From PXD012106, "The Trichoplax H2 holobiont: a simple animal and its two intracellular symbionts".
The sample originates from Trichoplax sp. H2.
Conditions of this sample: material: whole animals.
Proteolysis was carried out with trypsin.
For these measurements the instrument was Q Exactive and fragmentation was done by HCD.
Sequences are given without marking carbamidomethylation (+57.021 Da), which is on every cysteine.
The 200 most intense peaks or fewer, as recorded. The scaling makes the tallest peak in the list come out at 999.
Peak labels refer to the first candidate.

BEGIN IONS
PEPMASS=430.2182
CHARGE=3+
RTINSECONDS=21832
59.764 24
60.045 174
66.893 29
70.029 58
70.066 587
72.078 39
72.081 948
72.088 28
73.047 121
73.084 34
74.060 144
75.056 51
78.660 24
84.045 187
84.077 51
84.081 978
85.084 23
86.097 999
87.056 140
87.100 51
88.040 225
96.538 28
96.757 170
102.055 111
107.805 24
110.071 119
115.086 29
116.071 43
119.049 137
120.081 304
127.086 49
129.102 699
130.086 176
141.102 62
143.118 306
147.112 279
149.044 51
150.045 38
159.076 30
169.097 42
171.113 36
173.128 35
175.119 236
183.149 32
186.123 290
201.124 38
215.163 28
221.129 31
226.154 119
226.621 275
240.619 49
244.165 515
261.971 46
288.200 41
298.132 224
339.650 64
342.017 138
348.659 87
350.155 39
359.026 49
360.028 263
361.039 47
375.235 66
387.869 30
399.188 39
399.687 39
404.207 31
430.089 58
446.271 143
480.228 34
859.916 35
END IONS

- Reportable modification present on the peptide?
  Negative.

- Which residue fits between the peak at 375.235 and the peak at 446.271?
  The separation is 71.036, consistent with alanine (A) at residue mass 71.037.

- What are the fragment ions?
  175.119 = y1; 288.200 = y2; 375.235 = y3; 446.271 = y4; 480.228 = b4; 240.619 = b4(2+); 298.132 = b5(2+); 348.659 = b6(2+); 339.650 = b6-H2O(2+); 60.045 = Imm-S; 74.060 = Imm-T; 84.045 = Imm-E-H2O; 86.097 = Imm-L/I; 88.040 = Imm-D; 102.055 = Imm-E; 110.071 = Imm-H; 120.081 = Imm-F; 87.100 = Imm-L/I iso1

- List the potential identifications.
  GREHDTFASIR (prob. 99%)